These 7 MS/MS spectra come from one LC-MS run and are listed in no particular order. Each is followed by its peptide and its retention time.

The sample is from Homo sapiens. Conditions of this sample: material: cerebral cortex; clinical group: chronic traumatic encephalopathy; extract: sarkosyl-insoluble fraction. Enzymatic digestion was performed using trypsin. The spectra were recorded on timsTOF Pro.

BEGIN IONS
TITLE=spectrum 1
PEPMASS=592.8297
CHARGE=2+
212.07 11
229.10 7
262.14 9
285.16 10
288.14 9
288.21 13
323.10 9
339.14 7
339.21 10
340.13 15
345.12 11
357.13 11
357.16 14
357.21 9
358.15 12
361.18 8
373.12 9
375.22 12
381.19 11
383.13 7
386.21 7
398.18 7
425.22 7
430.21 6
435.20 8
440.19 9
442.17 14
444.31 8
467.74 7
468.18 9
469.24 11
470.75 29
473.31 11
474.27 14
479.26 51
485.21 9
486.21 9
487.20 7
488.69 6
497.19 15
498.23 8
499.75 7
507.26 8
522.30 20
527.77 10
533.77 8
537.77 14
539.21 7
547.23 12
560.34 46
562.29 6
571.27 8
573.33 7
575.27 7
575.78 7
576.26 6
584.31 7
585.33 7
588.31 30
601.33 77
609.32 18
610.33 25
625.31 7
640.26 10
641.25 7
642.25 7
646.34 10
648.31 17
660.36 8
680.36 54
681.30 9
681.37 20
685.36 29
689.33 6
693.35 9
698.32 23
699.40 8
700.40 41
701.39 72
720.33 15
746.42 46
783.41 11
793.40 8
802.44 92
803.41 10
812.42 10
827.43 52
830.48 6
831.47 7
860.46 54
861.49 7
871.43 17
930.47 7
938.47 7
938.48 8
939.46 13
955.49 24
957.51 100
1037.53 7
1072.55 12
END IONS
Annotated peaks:
m/z 957.51: y8
m/z 860.46: y7
m/z 479.26: y8(2+)
m/z 746.42: y6
m/z 560.34: y5
m/z 470.75: y8-17(2+)
m/z 698.32: int. PNWSVN
m/z 473.31: y4
m/z 527.77: y9-17(2+)
m/z 357.21: y3-17
m/z 485.21: int. PNWS
m/z 793.40: b7-18
m/z 584.31: p-17(2+)
m/z 625.31: b5
Putative peptide: INPNWSVNIK (0.99)
RT: 50.6 min

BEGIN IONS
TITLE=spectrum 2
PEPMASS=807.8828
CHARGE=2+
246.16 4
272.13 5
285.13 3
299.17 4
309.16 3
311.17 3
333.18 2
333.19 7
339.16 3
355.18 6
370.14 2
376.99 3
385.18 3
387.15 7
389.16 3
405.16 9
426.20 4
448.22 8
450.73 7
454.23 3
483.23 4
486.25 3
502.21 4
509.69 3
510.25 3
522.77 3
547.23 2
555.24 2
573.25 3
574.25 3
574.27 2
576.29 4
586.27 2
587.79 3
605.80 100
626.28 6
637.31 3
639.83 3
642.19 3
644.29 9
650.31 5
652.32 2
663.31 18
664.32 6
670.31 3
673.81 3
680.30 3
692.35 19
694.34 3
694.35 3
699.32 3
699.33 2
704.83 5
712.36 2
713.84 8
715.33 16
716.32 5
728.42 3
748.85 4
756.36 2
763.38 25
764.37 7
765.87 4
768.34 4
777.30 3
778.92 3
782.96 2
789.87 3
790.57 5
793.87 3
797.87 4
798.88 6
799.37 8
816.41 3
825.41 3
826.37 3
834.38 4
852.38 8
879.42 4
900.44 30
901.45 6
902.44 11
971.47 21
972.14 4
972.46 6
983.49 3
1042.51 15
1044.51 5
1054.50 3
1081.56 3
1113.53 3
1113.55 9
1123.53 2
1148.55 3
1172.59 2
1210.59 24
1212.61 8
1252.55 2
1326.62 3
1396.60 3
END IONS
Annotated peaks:
m/z 605.80: y12(2+)
m/z 900.44: y8
m/z 763.38: y7
m/z 1210.59: y12
m/z 971.47: y9
m/z 692.35: y6
m/z 663.31: y13(2+)
m/z 715.33: b8
m/z 1042.51: y10
m/z 1113.55: y11
m/z 644.29: b7
m/z 405.16: b4
m/z 852.38: b9
m/z 799.37: p-17(2+)
m/z 448.22: y4
m/z 713.84: y14(2+)
m/z 764.37: y15(2+)
m/z 387.15: b4-18
m/z 333.19: y3
m/z 450.73: y8(2+)
m/z 798.88: p-18(2+)
m/z 626.28: b7-18
m/z 272.13: b3-18
m/z 704.83: y14-18(2+)
m/z 502.21: b5
m/z 246.16: y2
m/z 834.38: b9-18
m/z 486.25: y9(2+)
m/z 573.25: b6
m/z 555.24: b6-18
Putative peptide: STTDPAAAHAMLDSAR (0.99)
RT: 42.6 min

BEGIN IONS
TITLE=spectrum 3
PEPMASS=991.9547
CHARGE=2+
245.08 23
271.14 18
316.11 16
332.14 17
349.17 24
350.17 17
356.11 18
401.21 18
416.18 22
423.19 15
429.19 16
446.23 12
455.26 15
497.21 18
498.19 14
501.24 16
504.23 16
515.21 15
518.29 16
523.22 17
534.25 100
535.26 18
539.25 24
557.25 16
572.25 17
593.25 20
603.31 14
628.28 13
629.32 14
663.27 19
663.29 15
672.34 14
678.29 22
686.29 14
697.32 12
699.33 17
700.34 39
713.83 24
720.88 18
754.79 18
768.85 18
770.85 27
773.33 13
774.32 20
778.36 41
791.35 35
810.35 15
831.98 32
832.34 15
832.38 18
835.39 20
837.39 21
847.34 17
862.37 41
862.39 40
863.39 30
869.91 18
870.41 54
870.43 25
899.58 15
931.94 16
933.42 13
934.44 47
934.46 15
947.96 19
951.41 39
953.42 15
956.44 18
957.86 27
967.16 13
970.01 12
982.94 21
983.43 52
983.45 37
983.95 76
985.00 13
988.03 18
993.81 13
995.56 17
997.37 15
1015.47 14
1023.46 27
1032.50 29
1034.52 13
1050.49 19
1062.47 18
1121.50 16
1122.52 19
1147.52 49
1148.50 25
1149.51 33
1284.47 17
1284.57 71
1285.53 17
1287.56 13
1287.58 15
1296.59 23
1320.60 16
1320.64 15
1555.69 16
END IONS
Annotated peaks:
m/z 534.25: y4
m/z 1284.57: y11
m/z 983.43: p-17(2+)
m/z 1147.52: y10
m/z 934.44: y17(2+)
m/z 862.39: y7
m/z 951.41: b9
m/z 791.35: y6
m/z 1032.50: y9
m/z 713.83: y13(2+)
m/z 539.25: b5-18
m/z 245.08: b2
m/z 982.94: p-18(2+)
m/z 774.32: y6-17
m/z 401.21: a4
m/z 869.91: y16(2+)
m/z 768.85: y14-18(2+)
m/z 271.14: int. QAA
m/z 699.33: b7
m/z 332.14: y2-17
m/z 1121.50: b11
m/z 316.11: b3
m/z 557.25: b5
m/z 429.19: b4
m/z 1320.60: b13
m/z 663.29: y5
m/z 1015.47: y9-17
m/z 933.42: b9-18
m/z 628.28: b6
m/z 773.33: y6-18
Putative peptide: N(+0.98)EAIQAAHDAVAQEGQC(+71.04)R (0.98)
RT: 42.4 min

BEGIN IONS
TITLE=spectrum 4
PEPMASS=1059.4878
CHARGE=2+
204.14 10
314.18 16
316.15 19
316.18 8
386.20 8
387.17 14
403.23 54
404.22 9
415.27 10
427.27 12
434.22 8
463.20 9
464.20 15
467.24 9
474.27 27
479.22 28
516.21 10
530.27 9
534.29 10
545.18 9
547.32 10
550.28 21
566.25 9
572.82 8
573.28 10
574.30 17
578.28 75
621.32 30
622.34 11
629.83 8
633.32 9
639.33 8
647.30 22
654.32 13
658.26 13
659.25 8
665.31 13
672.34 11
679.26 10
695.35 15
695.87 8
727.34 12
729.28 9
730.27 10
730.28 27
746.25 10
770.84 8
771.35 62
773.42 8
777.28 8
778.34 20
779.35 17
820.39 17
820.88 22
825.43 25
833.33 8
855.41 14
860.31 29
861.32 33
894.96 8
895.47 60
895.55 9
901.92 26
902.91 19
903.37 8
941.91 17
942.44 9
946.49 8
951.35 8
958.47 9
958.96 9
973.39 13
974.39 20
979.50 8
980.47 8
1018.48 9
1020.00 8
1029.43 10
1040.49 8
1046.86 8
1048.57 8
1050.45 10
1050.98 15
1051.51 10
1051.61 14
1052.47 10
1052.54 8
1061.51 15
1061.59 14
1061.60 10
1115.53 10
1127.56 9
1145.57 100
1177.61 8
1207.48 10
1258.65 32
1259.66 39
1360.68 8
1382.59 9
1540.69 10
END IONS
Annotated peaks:
m/z 1145.57: y11
m/z 578.28: b5
m/z 895.47: y9
m/z 403.23: y4
m/z 1259.66: y12 iso1
m/z 1258.65: y12
m/z 621.32: y12-17(2+)
m/z 860.31: b7
m/z 479.22: b4
m/z 474.27: y5
m/z 901.92: y16(2+)
m/z 820.88: y15(2+) iso1
m/z 316.15: b3
m/z 820.39: y15(2+)
m/z 1050.98: p-17(2+)
m/z 695.35: y13(2+)
m/z 973.39: b8
m/z 1540.69: y14
m/z 204.14: y2
m/z 573.28: y11(2+)
m/z 729.28: b6
m/z 1127.56: y11-18
m/z 958.47: y17(2+)
m/z 545.18: int. YVC(+47.98)M
m/z 629.83: y12(2+)
m/z 386.20: y4-17
m/z 770.84: y14(2+)
Putative peptide: SDIYVC(+47.98)MISYAHNVAAQGK (0.90)
RT: 83.8 min

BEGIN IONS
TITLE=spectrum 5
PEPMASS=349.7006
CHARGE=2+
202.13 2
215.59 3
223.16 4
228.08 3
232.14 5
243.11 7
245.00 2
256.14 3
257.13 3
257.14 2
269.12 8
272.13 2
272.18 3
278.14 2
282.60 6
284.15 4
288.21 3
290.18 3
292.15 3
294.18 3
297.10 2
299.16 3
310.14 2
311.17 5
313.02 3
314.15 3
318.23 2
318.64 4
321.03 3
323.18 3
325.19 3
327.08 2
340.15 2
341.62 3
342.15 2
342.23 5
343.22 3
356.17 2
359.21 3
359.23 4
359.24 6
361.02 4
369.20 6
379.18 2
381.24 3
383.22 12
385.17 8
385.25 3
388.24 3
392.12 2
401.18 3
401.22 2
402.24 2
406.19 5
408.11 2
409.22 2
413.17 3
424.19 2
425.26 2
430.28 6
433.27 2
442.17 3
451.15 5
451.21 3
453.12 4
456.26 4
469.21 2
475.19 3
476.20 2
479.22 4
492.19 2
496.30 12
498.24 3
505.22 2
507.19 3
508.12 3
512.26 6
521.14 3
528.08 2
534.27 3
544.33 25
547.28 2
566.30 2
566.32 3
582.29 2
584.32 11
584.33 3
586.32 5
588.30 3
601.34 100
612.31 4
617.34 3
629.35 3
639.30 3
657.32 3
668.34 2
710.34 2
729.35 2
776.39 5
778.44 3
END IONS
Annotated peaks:
m/z 601.34: y6
m/z 544.33: y5
m/z 584.32: y6-17
m/z 269.12: b3
m/z 243.11: int. GNA
m/z 359.24: y3
m/z 430.28: y4
m/z 314.15: int. GNAA
m/z 288.21: y2
m/z 257.13: int. NAA
Putative peptide: PGNAAIR (0.98)
RT: 16.1 min

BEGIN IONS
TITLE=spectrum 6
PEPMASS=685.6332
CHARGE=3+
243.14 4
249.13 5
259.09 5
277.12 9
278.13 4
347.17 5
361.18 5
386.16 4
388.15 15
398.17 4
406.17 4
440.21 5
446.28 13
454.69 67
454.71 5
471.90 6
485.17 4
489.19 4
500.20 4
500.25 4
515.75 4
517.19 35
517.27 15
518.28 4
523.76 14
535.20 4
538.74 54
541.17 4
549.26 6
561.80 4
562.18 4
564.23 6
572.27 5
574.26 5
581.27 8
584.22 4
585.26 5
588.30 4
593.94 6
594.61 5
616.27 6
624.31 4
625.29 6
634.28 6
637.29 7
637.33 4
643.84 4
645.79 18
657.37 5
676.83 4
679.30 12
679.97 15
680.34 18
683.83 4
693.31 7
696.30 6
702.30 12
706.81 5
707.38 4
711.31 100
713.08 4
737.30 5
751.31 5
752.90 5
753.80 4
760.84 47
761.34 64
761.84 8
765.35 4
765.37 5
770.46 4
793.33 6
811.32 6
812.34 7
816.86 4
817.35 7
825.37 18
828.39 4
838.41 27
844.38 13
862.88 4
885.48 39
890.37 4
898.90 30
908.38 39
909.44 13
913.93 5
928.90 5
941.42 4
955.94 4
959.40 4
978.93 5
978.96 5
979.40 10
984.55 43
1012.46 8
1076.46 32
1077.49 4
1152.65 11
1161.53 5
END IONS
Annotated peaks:
m/z 711.31: y13(2+)
m/z 761.34: y14(2+) iso1
m/z 760.84: y14(2+)
m/z 517.19: b4-18
m/z 898.90: y16(2+)
m/z 838.41: y8
m/z 645.79: y12(2+)
m/z 680.34: y6
m/z 825.37: y15(2+)
m/z 517.27: y5
m/z 388.15: b3-18
m/z 909.44: y9
m/z 702.30: y13-18(2+)
m/z 581.27: y11(2+)
m/z 634.28: b5
m/z 616.27: b5-18
m/z 259.09: b2
m/z 347.17: y3
m/z 1161.53: y11
m/z 816.86: y15-17(2+)
m/z 535.20: b4
m/z 500.25: y5-17
Putative peptide: Q(+0.98)EFEVMEDHAGTYGLGDR (0.99)
RT: 57.3 min

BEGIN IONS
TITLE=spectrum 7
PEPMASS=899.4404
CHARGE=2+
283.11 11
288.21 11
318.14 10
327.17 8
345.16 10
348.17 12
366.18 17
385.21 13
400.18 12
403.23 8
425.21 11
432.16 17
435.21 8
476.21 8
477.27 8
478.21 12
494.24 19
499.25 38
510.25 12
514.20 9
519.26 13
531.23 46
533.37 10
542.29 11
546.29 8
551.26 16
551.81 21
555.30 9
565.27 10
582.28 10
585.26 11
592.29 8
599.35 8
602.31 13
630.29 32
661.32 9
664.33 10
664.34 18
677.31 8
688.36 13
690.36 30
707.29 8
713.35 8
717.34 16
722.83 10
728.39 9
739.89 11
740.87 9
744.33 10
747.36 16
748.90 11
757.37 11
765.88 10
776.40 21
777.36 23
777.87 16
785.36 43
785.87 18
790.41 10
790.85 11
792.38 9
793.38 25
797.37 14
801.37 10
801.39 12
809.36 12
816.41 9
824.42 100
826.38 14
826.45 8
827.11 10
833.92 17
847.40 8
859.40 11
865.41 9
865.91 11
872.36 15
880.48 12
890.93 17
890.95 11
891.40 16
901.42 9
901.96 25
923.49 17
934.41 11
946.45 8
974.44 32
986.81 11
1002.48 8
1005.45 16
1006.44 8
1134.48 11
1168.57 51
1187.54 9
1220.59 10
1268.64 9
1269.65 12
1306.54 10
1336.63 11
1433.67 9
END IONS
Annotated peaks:
m/z 824.42: y7
m/z 1168.57: y10
m/z 531.23: b5
m/z 974.44: b9
m/z 630.29: b6
m/z 776.40: y14(2+)
m/z 890.93: p-17(2+)
m/z 923.49: y8
m/z 432.16: b4
m/z 833.92: y15(2+)
m/z 826.38: b15(2+)
m/z 400.18: int. N(+0.98)GQV
m/z 345.16: int. VC(+71.04)A
m/z 514.20: b5-17
Putative peptide: MN(+0.98)GQVVC(+71.04)AVPHNLESK (0.98)
RT: 44.6 min